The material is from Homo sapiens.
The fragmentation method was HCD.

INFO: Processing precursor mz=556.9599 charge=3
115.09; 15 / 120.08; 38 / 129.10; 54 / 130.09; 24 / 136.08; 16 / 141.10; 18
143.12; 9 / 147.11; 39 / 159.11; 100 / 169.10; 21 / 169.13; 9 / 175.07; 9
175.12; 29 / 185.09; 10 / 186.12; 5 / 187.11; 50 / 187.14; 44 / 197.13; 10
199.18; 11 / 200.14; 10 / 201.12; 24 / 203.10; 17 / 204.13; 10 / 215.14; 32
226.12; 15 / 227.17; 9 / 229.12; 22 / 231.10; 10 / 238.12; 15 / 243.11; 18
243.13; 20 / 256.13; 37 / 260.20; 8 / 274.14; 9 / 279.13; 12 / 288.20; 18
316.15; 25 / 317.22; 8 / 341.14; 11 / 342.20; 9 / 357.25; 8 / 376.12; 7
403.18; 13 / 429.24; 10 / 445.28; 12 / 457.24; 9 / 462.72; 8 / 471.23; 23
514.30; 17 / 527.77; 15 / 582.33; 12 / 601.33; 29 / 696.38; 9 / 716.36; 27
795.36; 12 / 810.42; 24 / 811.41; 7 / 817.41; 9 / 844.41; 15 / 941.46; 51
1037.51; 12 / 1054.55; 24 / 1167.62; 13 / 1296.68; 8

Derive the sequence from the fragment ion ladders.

For precursor m/z 556.9599 and charge 3+: neutral mass 1667.858 Da.

From a start of water plus a proton (19.018), the y ions read from the C-terminal end:
y1 147.11: +128.09 = K
y2 260.20: +113.09 = L/I
y3 317.22: +57.02 = G
y4 445.28: +128.06 = Q
y5 582.33: +137.05 = H
y6 696.38: +114.05 = N
y7 810.42: +114.04 = N
y8 941.46: +131.04 = M
y9 1054.55: +113.09 = L/I
y10 1167.62: +113.07 = L/I
y11 1296.68: +129.06 = E
The last y ion falls 372.19 short of MH+, which corresponds to a stretch of undetermined residues

b-ion series, N-terminus onward, starting at 1.007 (a proton):
b2 187.11: +186.10 = a gap that could be S + V
b3 274.14: +87.03 = S

Given the precursor mass, the b ion at 274.14 and the y ion at 1296.68 break bonds that are 99.05 apart: V

So far the sequence reads [186.10 Da]SVELLMNNHQGLK, with masses in place of the unread parts. L = Leu or Ile.

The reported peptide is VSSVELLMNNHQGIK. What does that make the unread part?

186.10 = VS (calculated 186.100)
Calculated mass 1667.866 Da; observed 1667.858 Da.

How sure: 0.99
Matched peaks: 147.11 (y1), 260.20 (y2), 317.22 (y3), 159.11 (y3 2+), 445.28 (y4), 582.33 (y5), 696.38 (y6), 810.42 (y7), 941.46 (y8), 471.23 (y8 2+), 1054.55 (y9), 527.77 (y9 2+), 1167.62 (y10), 1296.68 (y11), 187.11 (b2), 274.14 (b3), 129.10 (y1-H2O), 130.09 (y1-NH3), 462.72 (y8-NH3 2+), 1037.51 (y9-NH3), 169.10 (b2-H2O), 256.13 (b3-H2O), 175.07 (internal-SS), 199.18 (internal-LL-CO), 201.12 (internal-VE-CO), 215.14 (internal-EL-CO), 227.17 (internal-LL), 229.12 (internal-VE), 243.13 (internal-EL), 316.15 (internal-SVE), 342.20 (internal-VEL), 403.18 (internal-SSVE), 429.24 (internal-SVEL)